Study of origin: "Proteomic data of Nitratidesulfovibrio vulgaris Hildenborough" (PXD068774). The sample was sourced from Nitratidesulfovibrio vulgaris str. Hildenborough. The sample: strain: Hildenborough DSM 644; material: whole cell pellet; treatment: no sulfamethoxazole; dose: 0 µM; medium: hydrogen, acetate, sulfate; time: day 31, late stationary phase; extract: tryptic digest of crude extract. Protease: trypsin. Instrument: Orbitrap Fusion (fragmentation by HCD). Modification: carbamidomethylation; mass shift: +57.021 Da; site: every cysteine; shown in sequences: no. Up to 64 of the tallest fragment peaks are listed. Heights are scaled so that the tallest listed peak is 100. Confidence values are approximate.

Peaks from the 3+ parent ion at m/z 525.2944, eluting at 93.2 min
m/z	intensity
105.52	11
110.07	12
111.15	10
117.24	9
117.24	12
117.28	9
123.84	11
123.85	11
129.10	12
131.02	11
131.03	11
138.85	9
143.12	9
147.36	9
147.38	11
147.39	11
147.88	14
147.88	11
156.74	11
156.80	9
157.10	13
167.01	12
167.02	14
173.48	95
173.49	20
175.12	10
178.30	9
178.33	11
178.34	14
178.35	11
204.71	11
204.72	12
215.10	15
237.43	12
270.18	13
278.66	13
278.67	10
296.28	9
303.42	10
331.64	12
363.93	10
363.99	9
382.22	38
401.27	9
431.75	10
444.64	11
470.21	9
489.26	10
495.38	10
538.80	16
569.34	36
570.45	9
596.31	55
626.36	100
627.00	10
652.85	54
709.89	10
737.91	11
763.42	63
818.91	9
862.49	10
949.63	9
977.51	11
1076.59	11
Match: VGLLDVDVHGPSIPR
Certainty: 0.99
Could also be: none
Mods: none | Formula: C70H116N20O21 | Theoretical neutral mass: 1572.8624 Da | Matched intensity: 47% | From protein: Iron-sulfur cluster carrier protein (DVU_2330, Q729M0) | Taxon: Nitratidesulfovibrio vulgaris | Observed mass: 1572.861 Da
Ions assigned:
ion	m/z
y1	175.12
y5	569.34
y6	626.36
y7	763.42
y7++	382.22
y8	862.49
y8++	431.75
y9	977.51
y9++	489.26
y10	1076.59
y10++	538.80
y11++	596.31
y12++	652.85
y14++	737.91
b2	157.10
b3	270.18
a2	129.10
internal DV	215.10
immonium H	110.07